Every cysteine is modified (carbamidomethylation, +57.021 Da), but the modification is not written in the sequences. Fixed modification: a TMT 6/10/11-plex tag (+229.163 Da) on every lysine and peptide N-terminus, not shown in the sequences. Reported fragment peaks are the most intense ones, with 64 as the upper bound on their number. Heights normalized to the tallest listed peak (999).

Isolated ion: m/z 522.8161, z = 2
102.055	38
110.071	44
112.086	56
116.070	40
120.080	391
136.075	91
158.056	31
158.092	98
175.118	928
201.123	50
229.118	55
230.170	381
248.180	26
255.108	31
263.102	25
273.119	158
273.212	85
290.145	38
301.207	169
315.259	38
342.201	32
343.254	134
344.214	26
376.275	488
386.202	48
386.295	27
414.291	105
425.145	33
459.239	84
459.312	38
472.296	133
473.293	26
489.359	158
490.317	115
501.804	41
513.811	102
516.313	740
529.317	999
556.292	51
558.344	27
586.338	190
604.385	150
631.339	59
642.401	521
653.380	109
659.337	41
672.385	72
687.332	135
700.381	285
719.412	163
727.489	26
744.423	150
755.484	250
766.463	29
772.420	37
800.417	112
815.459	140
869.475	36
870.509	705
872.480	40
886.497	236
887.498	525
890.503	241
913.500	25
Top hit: ALDLLDR
Assignment confidence: high, 98%
Modified residues: only the fixed ones | Molecular formula: C43[13C]4H82N11[15N]O14 | Precursor mass error: -0.1 ppm | Explained intensity: 55% | Bond coverage: 6 of 6
Fragment annotation:
529.317 b3+
175.118 y1+
516.313 y4+
870.509 b6+
642.401 b4+
230.170 tag ion
755.484 b5+
301.207 b1+
273.119 y2-NH3+
744.423 y6+
414.291 b2+
513.811 parent-H2O++
158.092 y1-NH3+
273.212 a1+
631.339 y5+
112.086 R-NH3 immonium
229.118 LD internal
201.123 LD-CO internal
386.202 y3-NH3+
290.145 y2+
342.201 LDL internal
386.295 a2+
727.489 a5+

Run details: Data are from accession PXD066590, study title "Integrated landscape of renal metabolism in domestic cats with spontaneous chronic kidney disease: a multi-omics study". This sample is of Felis catus origin. Conditions of this sample: material: kidney cortex. Protease: trypsin. Spectra were acquired on Orbitrap Fusion Lumos.